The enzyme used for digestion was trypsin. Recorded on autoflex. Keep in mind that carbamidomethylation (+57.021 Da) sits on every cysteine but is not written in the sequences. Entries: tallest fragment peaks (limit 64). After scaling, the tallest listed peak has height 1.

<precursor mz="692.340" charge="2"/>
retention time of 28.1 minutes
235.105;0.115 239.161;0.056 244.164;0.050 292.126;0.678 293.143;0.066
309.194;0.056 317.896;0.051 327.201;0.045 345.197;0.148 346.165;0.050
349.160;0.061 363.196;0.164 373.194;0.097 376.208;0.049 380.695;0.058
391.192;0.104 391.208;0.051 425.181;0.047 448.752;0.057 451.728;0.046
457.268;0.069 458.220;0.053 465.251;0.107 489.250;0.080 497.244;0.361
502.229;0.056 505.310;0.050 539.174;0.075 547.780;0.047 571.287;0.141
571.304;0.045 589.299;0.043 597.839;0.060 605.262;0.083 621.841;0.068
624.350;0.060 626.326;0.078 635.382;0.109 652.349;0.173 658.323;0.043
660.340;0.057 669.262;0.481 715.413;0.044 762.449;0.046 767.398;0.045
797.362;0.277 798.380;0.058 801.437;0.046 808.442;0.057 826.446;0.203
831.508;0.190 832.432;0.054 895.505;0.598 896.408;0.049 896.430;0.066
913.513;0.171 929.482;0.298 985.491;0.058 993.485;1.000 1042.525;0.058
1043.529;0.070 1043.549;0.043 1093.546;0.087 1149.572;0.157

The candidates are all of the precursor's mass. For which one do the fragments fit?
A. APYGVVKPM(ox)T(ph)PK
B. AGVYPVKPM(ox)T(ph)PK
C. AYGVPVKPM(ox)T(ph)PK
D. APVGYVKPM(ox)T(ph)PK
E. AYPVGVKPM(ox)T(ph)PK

Answer C: AYGVPVKPM(ox)T(ph)PK. Number of matched b and y ions: 6 for A, 9 for B, 12 for C, 6 for D and 8 for E.

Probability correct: 99%
Explained peaks: 244.164 [y2], 425.181 [y3], 669.262 [y5], 797.362 [y6], 896.430 [y7], 993.485 [y8], 497.244 [y8++], 1149.572 [y10], 235.105 [b2], 292.126 [b3], 391.192 [b4], 715.413 [b7], 327.201 [y3-H3PO4], 571.287 [y5-H3PO4], 832.432 [y7-CH4SO], 895.505 [y8-H3PO4], 929.482 [y8-CH4SO], 373.194 [b4-H2O], 1042.525 [b10-H3PO4], 660.340 [prec-CH4SO++], 1043.529 [b10-H3PO4 M+1]